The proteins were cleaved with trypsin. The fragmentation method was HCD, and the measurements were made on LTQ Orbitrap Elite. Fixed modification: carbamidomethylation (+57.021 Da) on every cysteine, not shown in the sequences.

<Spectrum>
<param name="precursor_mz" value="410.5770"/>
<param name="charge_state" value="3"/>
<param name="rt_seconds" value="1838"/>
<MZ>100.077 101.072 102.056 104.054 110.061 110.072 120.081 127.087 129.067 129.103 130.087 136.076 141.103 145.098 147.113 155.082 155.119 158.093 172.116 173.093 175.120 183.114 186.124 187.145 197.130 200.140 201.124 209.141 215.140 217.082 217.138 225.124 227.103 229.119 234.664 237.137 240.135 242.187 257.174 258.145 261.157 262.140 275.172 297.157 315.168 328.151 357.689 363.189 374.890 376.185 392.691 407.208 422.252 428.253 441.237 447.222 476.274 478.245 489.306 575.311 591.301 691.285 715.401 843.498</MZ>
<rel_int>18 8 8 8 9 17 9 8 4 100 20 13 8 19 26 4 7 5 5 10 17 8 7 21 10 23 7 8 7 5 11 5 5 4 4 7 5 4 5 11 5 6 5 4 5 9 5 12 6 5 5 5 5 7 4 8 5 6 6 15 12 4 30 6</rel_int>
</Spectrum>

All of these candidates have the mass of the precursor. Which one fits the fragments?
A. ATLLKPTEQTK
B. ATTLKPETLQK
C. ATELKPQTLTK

Answer B: ATTLKPETLQK. For the b and y ions, the match counts are 2 for A, 7 for B and 2 for C.

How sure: very high, 99%
Peak assignments: 101.072 immonium Q, 102.056 immonium E, 129.103 y1-H2O, 130.087 y1-NH3, 145.098 a2, 147.113 y1, 155.082 b2-H2O, 173.093 b2, 258.145 y2-NH3, 275.172 y2, 328.151 int PET, 422.252 y7^2, 441.237 int PETL, 489.306 y4, 715.401 y6, 843.498 y7